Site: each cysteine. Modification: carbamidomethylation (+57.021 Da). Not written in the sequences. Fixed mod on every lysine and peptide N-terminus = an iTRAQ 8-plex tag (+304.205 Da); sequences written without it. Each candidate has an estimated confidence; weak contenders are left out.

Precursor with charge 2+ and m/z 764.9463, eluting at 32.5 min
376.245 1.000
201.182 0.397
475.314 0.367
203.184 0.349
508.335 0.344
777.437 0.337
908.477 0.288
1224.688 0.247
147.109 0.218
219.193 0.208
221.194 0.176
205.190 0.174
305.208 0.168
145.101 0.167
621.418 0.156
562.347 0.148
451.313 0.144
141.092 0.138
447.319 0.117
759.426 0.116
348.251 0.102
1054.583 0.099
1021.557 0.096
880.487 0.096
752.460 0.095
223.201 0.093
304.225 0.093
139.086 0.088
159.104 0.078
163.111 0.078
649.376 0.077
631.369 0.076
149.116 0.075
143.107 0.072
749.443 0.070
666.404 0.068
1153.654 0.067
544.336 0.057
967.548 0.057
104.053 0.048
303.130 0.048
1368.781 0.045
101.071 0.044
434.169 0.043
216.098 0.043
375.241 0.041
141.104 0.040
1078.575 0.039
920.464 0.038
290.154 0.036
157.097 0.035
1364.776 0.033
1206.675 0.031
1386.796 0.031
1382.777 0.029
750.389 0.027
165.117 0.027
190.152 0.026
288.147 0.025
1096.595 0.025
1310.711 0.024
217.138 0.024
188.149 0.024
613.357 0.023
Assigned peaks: 451.313 (y1 +K), 508.335 (y2 +G), 621.418 (y3 +I), 752.460 (y4 +M), 967.548 (y6 +SQ), 1054.583 (y7 +S), 1153.654 (y8 +V), 376.245 (b1 +A), 475.314 (b2 +V), 562.347 (b3 +S), 649.376 (b4 +S), 777.437 (b5 +Q), 908.477 (b6 +M), 1021.557 (b7 +I), 1078.575 (b8 +G), 544.336 (b3-H2O), 631.369 (b4-H2O), 759.426 (b5-H2O), 348.251 (a1), 447.319 (a2), 749.443 (a5), 216.098 (internal SQ), 303.130 (internal SSQ), 434.169 (internal SSQM), 101.071 (imm Q), 104.053 (imm M), 305.208 (tag ion)
Candidate peptides:
* AVSSQMIGK (confidence 0.99)
Mods: only the fixed ones | Theoretical neutral mass: 1527.8904 Da | Mass error: -8.1 ppm | Explained intensity: 56% | Backbone bonds with an ion: 8 of 8 | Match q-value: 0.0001 | Protein: Succinate--CoA ligase [ADP-forming] subunit beta, mitochondrial (SUCLA2, A0A8C2Y366) | Position in protein: 130-138 | Organism: Capra hircus

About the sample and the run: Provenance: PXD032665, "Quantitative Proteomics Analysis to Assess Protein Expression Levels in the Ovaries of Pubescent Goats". The sample was obtained from Capra hircus. enzyme=trypsin. The measurements were made on Q Exactive HF.